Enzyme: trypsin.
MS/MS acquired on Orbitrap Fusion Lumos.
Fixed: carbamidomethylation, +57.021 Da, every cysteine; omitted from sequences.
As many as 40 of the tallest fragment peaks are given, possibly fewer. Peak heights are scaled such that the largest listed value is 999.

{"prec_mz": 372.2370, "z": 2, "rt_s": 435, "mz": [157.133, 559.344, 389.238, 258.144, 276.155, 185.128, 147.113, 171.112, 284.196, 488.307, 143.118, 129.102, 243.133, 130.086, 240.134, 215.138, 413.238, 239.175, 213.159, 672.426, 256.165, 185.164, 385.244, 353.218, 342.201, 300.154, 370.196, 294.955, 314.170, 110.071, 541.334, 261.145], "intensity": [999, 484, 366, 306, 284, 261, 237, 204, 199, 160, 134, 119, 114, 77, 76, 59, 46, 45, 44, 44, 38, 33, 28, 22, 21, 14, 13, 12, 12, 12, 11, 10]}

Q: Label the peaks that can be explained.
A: 147.113 (y1 +K) | 276.155 (y2 +E) | 389.238 (y3 +L) | 488.307 (y4 +V) | 559.344 (y5 +A) | 672.426 (y6 +L) | 185.128 (b2 +AL) | 256.165 (b3 +A) | 129.102 (y1-H2O) | 130.086 (y1-NH3) | 258.144 (y2-H2O) | 541.334 (y5-H2O) | 157.133 (a2) | 143.118 (internal-AV-CO) | 171.112 (internal-AV) | 185.164 (internal-VL-CO) | 213.159 (internal-VL) | 215.138 (internal-LE-CO) | 243.133 (internal-LE) | 284.196 (internal-LAV) | 342.201 (internal-VLE) | 413.238 (internal-AVLE)

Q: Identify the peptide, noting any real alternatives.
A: ALAVLEK - secure

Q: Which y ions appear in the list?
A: y1, y2, y3, y4, y5 and y6.

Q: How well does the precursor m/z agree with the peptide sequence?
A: The m/z calculates to 372.2367, so the error is +0.7 ppm.